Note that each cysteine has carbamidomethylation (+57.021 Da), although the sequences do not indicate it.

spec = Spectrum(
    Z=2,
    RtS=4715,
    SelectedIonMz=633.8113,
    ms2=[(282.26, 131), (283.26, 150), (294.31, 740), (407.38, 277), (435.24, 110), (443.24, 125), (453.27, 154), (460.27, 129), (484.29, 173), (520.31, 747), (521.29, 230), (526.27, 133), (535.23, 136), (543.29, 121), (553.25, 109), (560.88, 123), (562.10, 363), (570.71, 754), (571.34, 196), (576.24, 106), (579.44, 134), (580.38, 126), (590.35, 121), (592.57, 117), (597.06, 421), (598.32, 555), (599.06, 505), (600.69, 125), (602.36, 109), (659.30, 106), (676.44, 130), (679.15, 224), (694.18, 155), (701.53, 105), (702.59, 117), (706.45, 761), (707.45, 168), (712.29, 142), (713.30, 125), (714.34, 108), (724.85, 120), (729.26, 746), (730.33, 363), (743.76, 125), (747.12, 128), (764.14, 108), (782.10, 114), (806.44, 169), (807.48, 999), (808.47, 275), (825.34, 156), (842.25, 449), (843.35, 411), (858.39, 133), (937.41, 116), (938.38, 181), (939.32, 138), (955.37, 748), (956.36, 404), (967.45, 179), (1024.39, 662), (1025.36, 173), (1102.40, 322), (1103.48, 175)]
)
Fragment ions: y2 294.31, y3 407.38, y4 520.31, y6 706.45, y7 807.48, y8 967.45, y8^2 484.29, y9 1024.39, b4 460.27, b7 747.12, b3-H2O 282.26, b3-NH3 283.26, b4-NH3 443.24, b5-H2O 543.29, b7-H2O 729.26, b9-H2O 955.37, y4 isotope 521.29, y6 isotope 707.45, b7-H2O isotope 730.33, y7 isotope 808.47, b9-H2O isotope 956.36, y9 isotope 1025.36
Candidate sequences:
* QNGCTADLIFK	0.99
Molecular formula: C54H87N15O18S; Mass error: +0.5 ppm; Share of listed intensity explained: 50%; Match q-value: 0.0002

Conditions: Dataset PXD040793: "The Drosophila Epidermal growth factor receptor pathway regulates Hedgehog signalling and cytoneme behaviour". Origin (species): Drosophila melanogaster. Protein cleavage by trypsin. Acquired on LTQ Orbitrap Velos with CID. Fragment tolerance: 0.5 m/z.